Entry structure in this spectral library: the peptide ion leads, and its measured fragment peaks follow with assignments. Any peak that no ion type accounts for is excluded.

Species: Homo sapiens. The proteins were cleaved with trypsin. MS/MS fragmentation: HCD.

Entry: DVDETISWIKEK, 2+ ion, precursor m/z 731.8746
m/z 102.055 (6) (imm. E)
m/z 129.102 (33) (y1-H2O)
m/z 130.086 (7) (y1-NH3)
m/z 147.113 (10) (y1)
m/z 159.091 (8) (imm. W)
m/z 173.128 (3) (int(IS-CO))
m/z 183.113 (2) (int(IS-H2O))
m/z 187.108 (100) (a2)
m/z 187.142 (8) (int(TI-CO))
m/z 197.128 (7) (int(TI-H2O))
m/z 201.123 (4) (int(IS))
m/z 215.103 (27) (b2)
m/z 215.138 (9) (int(TI))
m/z 217.082 (9) (int(DE-CO))
m/z 242.186 (7) (int(IK))
m/z 245.077 (23) (int(DE))
m/z 246.123 (4) (int(SW-CO))
m/z 258.144 (13) (y2-H2O)
m/z 274.118 (14) (int(SW))
m/z 276.155 (10) (y2)
m/z 284.160 (2) (int(TIS-H2O))
m/z 302.171 (2) (int(TIS))
m/z 312.119 (2) (b3-H2O)
m/z 328.113 (16) (int(DET-H2O))
m/z 330.129 (14) (b3)
m/z 344.146 (2) (int(VDE))
m/z 346.123 (11) (int(DET))
m/z 369.190 (6) (int(ISW-H2O))
m/z 371.229 (2) (int(IKE))
m/z 386.238 (5) (y3-H2O)
m/z 387.201 (7) (int(ISW))
m/z 404.250 (20) (y3)
m/z 459.171 (3) (b4)
m/z 488.248 (2) (int(TISW))
m/z 517.334 (11) (y4)
m/z 542.208 (6) (b5-H2O)
m/z 557.305 (2) (int(WIKE))
m/z 560.217 (3) (b5)
m/z 703.414 (8) (y5)
m/z 790.444 (25) (y6)
m/z 903.529 (10) (y7)
m/z 1004.576 (9) (y8)
m/z 1133.623 (3) (y9)
P(correct): 0.99

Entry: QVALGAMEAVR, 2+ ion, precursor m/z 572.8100
m/z 129.066 (2) (int(GA))
m/z 143.118 (2) (int(VA-CO))
m/z 157.133 (6) (int(AL-CO))
m/z 171.113 (5) (int(VA))
m/z 175.118 (10) (y1)
m/z 185.128 (1) (int(AL))
m/z 200.139 (36) (a2)
m/z 210.123 (14) (b2-H2O)
m/z 211.106 (5) (b2-NH3)
m/z 228.134 (16) (b2)
m/z 242.150 (3) (int(ALG))
m/z 261.087 (2) (int(ME))
m/z 274.184 (1) (y2)
m/z 281.160 (11) (b3-H2O)
m/z 282.144 (6) (b3-NH3)
m/z 299.171 (12) (b3)
m/z 345.222 (10) (y3)
m/z 394.242 (3) (b4-H2O)
m/z 395.229 (2) (b4-NH3)
m/z 423.729 (3) (y8++)
m/z 452.248 (6) (b5-NH3)
m/z 474.266 (7) (y4)
m/z 522.305 (2) (b6-H2O)
m/z 563.804 (44) (precursor-H2O++)
m/z 605.305 (17) (y5)
m/z 676.344 (18) (y6)
m/z 733.363 (100) (y7)
m/z 846.447 (33) (y8)
m/z 917.485 (78) (y9)
m/z 1016.559 (5) (y10)
P(correct): 0.99